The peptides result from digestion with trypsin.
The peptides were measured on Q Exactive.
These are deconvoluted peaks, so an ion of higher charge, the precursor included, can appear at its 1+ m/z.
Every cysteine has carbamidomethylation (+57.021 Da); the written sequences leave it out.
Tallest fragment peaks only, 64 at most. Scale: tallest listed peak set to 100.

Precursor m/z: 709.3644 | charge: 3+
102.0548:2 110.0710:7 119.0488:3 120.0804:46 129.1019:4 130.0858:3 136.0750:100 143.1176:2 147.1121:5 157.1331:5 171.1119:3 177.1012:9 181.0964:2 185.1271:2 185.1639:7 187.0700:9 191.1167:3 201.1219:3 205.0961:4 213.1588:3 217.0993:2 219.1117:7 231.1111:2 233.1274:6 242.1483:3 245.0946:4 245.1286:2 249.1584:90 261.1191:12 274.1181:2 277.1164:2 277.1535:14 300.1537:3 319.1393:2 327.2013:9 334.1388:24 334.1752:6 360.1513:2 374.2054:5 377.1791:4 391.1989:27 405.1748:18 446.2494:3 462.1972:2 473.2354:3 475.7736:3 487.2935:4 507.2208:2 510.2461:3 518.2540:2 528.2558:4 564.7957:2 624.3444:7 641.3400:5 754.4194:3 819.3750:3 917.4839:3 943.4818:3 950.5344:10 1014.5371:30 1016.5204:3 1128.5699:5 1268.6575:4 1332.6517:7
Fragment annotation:
- imm E, 102.0548
- imm H, 110.0710
- imm F, 120.0804
- y1-H2O, 129.1019
- y1-NH3, 130.0858
- imm Y, 136.0750
- int IG-CO, 143.1176
- y1, 147.1121
- int AI-CO, 157.1331
- int IG, 171.1119
- int GF-CO, 177.1012
- int AI, 185.1271
- int GE, 187.0700
- int FA-CO, 191.1167
- int GF, 205.0961
- int PM[Oxidation]-CO, 217.0993
- int FA, 219.1117
- int AIG, 242.1483
- int PM[Oxidation], 245.0946
- a2, 249.1584
- y2-NH3, 277.1164
- b2, 277.1535
- int IGE, 300.1537
- int GFN, 319.1393
- y3-CH4SO, 327.2013
- int GEF, 334.1388
- b3, 334.1752
- int PYI, 374.2054
- y3, 391.1989
- int GEFA, 405.1748
- y4-H2O, 510.2461
- y4, 528.2558
- y9^2, 564.7957
- int PYILH, 624.3444
- y5, 641.3400
- y6, 754.4194
- y7, 917.4839
- y8-CH4SO, 950.5344
- y8, 1014.5371
- y9, 1128.5699
- y11, 1332.6517
Proposed peptides:
1. YIGEFAIGFNPYILHPM[Oxidation]K: confident, 99%
Formula: C103H148N22O25S; Calculated mass: 2125.0707 Da; Precursor error: +0.3 ppm; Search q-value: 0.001; Neutral mass: 2125.071 Da; Residues the ladder does not order: Y1-I2, E4-I7, G8-F9, P16-M17